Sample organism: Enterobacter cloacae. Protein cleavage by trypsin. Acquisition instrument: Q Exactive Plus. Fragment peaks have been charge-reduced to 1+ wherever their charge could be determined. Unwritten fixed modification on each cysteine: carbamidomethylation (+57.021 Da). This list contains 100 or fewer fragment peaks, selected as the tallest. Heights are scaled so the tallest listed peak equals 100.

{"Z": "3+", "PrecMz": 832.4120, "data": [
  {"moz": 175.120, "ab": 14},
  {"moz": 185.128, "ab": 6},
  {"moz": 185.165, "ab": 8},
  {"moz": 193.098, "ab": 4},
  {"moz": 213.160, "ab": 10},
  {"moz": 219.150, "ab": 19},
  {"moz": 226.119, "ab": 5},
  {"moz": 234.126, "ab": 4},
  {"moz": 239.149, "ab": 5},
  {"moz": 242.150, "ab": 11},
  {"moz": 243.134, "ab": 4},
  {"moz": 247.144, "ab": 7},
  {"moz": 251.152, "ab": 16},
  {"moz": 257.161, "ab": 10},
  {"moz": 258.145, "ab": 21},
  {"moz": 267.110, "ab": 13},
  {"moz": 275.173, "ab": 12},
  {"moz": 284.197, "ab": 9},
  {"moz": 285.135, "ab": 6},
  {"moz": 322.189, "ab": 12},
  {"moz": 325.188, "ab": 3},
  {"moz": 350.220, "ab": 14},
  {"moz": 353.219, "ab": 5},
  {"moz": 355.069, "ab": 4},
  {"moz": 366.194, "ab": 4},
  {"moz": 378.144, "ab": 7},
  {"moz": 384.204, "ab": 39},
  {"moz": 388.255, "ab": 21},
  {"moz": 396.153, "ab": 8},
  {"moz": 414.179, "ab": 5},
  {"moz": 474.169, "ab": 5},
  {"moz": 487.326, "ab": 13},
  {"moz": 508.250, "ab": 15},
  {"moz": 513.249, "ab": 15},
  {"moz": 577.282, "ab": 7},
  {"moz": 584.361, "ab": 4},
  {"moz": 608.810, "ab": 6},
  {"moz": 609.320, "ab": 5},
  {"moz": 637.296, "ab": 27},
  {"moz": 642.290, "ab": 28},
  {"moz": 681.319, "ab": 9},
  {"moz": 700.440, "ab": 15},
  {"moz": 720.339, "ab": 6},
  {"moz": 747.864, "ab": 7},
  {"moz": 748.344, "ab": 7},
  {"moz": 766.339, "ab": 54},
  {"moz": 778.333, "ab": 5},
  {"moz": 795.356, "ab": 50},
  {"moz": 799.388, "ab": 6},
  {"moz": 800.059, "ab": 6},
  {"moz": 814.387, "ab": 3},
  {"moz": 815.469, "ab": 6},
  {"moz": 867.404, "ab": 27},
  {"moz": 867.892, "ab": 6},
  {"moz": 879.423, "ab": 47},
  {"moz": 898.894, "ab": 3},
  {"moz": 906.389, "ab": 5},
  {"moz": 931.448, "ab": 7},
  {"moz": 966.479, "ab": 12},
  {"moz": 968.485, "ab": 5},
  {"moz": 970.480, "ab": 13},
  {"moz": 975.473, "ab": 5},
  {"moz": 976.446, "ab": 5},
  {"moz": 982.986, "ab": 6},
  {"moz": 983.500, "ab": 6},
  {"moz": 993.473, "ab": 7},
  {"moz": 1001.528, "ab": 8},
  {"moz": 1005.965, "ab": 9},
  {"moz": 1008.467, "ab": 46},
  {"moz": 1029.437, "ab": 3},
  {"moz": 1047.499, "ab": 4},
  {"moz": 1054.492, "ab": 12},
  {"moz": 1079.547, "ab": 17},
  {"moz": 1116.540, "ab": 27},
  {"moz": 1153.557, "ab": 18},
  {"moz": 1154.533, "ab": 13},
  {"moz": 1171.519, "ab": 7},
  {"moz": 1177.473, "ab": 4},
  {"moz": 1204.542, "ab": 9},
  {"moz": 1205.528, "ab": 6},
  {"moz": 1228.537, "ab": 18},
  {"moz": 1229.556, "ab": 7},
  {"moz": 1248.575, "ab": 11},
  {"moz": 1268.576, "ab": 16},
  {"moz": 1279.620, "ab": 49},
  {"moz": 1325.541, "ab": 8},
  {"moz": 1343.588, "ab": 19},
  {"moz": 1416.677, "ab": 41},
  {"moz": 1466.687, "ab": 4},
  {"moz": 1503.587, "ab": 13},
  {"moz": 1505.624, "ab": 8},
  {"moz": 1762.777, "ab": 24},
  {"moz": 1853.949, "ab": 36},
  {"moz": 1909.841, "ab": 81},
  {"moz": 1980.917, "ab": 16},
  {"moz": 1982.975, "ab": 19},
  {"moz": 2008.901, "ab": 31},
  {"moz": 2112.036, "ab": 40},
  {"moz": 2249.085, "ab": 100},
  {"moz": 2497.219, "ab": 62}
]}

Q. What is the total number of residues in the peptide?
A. Residues: 22.

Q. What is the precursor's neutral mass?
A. 2494.214 Da, where the mass equals 3 times (m/z − 1.00728).

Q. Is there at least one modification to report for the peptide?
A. Nope.

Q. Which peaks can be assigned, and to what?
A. 2249.085 -> y20; 1909.841 -> b17; 1279.620 -> y12; 1416.677 -> y13; 2112.036 -> y19; 384.204 -> b3; 1853.949 -> y17; 2008.901 -> b18; 642.290 -> b5; 867.404 -> b7; 1116.540 -> y11; 258.145 -> y2-NH3; 388.255 -> y3; 1982.975 -> y18; 219.150 -> a2; 1079.547 -> b9; 1980.917 -> a18; 251.152 -> int(LH); 700.440 -> y7; 513.249 -> b4; 350.220 -> int(VLH); 487.326 -> y4; 267.110 -> int(HE); 275.173 -> y2; 966.479 -> b8; 1054.492 -> b19²⁺; 242.150 -> int(LQ); 257.161 -> y2-H2O; 213.160 -> int(VL); 185.165 -> int(VL-CO); 396.153 -> int(HEE); 1001.528 -> y10; 747.864 -> b12²⁺; 378.144 -> int(HEE-H2O); 247.144 -> b2; 815.469 -> y8; 608.810 -> b10²⁺; 285.135 -> int(FH); 982.986 -> y18-H2O²⁺; 799.388 -> y21³⁺; 414.179 -> int(FHE); 226.119 -> int(PQ); 366.194 -> b3-H2O; 1047.499 -> y19-H2O²⁺; 325.188 -> int(PQV)

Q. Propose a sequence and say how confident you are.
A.
* VFHEEPQVLHYDADDGGVVLQK	near certain, 99%